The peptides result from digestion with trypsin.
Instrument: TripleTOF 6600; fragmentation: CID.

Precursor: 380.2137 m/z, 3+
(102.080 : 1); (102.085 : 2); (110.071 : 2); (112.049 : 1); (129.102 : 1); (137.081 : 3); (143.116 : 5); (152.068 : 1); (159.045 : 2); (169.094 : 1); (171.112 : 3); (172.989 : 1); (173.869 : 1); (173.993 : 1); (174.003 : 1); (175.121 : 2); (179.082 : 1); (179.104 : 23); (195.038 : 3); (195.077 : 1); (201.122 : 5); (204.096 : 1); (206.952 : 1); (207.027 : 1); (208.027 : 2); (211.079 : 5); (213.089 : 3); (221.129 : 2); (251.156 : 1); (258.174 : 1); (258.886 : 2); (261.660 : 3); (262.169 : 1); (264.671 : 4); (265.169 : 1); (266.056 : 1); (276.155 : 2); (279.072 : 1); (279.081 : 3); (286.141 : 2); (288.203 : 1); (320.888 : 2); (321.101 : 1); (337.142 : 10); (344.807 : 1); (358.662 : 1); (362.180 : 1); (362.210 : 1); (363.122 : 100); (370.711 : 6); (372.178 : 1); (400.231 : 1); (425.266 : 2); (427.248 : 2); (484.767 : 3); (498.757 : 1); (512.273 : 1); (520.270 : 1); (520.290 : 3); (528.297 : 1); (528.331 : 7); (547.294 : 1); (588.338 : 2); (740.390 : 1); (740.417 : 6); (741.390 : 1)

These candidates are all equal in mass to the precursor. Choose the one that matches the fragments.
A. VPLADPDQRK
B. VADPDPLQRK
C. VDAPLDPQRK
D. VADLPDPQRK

Result: D, VADLPDPQRK. Matches (b and y ions) = 1 for A, 5 for B, 5 for C and 9 for D.

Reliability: fairly confident, 95%
Interpreted peaks: y4 528.331, y6 740.417, y6^2 370.711, a2 143.116, y4^2 264.671, y8^2 484.767, y9^2 520.290, b2 171.112, y7^2 427.248, b3 286.141, y1-H2O 129.102